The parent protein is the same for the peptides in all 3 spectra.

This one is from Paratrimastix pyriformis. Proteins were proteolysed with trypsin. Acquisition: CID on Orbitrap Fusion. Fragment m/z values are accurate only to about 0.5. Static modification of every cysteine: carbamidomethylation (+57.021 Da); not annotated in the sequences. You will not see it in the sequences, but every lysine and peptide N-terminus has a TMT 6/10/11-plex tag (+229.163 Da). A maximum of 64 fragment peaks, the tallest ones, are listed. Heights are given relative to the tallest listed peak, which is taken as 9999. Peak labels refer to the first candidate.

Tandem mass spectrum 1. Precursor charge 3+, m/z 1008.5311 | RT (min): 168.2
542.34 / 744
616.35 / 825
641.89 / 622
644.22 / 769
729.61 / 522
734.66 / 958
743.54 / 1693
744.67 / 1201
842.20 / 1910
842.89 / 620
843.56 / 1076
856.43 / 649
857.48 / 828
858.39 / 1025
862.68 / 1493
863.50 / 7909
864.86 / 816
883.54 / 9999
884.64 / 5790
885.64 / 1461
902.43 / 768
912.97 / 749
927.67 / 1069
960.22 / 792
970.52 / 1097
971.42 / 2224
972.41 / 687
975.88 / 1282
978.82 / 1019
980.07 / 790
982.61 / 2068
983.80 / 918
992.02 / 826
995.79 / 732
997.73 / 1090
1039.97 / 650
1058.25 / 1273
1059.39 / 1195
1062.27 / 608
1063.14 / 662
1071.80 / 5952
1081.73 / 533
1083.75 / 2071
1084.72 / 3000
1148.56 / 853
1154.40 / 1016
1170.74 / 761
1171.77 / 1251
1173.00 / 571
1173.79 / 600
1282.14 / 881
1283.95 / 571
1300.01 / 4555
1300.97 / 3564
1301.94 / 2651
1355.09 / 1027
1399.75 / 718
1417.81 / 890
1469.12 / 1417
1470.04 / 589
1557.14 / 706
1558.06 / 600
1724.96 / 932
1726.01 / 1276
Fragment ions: {"616.35": "y6", "729.61": "y7 +L", "883.54": "y9 +PG", "982.61": "y10 +V", "1081.73": "y11 +V", "734.66": "y14(2+) +PEC", "1724.96": "y16 +PC", "927.67": "y17(2+) +E", "743.54": "b5", "857.48": "b6 +N", "1083.75": "b8 +LL", "1170.74": "b9 +S", "1148.56": "b19(2+)", "1062.27": "b17-H2O(2+)", "884.64": "y9 M+1", "983.80": "y10 M+1"}
Sequences that fit: {"ATELVNLLSEPCPECVVPGLDLAAAR": "secure, 99%"}

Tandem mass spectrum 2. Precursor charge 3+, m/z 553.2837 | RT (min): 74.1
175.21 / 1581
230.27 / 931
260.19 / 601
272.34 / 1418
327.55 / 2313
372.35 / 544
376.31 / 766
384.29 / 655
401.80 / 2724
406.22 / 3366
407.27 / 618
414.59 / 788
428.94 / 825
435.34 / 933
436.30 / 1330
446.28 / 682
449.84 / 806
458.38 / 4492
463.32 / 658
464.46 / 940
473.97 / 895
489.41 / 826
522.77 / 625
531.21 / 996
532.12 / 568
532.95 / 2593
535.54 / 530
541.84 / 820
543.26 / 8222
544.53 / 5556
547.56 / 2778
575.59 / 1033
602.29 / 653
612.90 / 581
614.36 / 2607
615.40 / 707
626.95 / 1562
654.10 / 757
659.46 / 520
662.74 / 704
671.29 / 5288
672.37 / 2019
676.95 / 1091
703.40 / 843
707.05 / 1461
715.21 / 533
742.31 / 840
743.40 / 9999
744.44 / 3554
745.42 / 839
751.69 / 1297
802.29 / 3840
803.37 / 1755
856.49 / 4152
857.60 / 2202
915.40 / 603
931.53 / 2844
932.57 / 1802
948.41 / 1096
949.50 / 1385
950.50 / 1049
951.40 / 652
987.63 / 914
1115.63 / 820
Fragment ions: {"175.21": "y1 +R", "406.22": "y3 +CA", "543.26": "y4 +H", "671.29": "y5 +Q", "802.29": "y6 +M", "401.80": "y6(2+)", "915.40": "y7 +I", "458.38": "y7(2+)", "522.77": "y8(2+) +E", "614.36": "b4", "743.40": "b5 +E", "856.49": "b6 +I", "428.94": "b6(2+)", "987.63": "b7 +M", "1115.63": "b8 +Q", "626.95": "b9(2+) +H", "707.05": "b10(2+) +C", "742.31": "b11(2+) +A", "272.34": "y4(2+) or b3(2+)", "547.56": "p-H2O(3+)", "407.27": "y3 M+1", "615.40": "b4 M+1", "672.37": "y5 M+1", "744.44": "b5 M+1", "803.37": "y6 M+1", "857.60": "b6 M+1"}
Sequences that fit: {"ALEAEIMQHCAR": "secure, 99%"}

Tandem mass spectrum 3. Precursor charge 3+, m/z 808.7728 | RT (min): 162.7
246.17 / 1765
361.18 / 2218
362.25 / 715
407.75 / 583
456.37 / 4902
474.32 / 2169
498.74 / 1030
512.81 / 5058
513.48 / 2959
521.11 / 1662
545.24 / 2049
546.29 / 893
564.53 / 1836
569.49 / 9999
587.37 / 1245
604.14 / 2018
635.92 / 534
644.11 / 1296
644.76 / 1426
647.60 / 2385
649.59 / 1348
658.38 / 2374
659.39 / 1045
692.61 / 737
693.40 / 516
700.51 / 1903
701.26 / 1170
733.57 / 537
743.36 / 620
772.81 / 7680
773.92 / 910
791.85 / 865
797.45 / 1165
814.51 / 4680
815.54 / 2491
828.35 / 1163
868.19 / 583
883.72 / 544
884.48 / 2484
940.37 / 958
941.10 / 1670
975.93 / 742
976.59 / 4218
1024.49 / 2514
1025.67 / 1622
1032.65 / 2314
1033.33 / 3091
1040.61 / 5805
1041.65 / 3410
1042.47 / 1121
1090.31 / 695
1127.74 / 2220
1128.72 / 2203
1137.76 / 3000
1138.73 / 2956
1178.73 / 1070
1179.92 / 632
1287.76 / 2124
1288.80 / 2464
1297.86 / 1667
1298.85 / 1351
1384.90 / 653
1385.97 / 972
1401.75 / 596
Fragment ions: {"246.17": "y2 +AR", "361.18": "y3 +D", "474.32": "y4 +L", "545.24": "y5 +A", "658.38": "y6 +L", "1040.61": "y10", "521.11": "y10(2+)", "1127.74": "y11 +S", "564.53": "y11(2+)", "1287.76": "y12 +C", "644.76": "y12(2+)", "587.37": "b3 +ELD", "700.51": "b4 +I", "814.51": "b5 +N", "407.75": "b5(2+)", "1137.76": "b8 +PLL", "1297.86": "b9 +C", "649.59": "b9(2+)", "1384.90": "b10 +S", "975.93": "b16(2+)", "1032.65": "b17(2+) +L", "1090.31": "b18(2+) +D", "456.37": "b6(2+) or y4-H2O", "569.49": "b8(2+) or b3-H2O", "362.25": "y3 M+1", "546.29": "y5 M+1", "659.39": "y6 M+1", "815.54": "b5 M+1", "1041.65": "y10 M+1", "1298.85": "b9 M+1"}
Sequences that fit: {"ELDINPLLCSPDGILALDAR": "secure, 99%"}

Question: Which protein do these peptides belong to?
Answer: Acetyl-CoA synthetase (PAPYR_1269, A0ABQ8UX06).

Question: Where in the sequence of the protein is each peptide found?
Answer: ALEAEIMQHCAR (244-255), ATELVNLLSEPCPECVVPGLDLAAAR (583-608), ELDINPLLCSPDGILALDAR (817-836).

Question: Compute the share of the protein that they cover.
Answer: 58 of 862 amino acid residues (7%).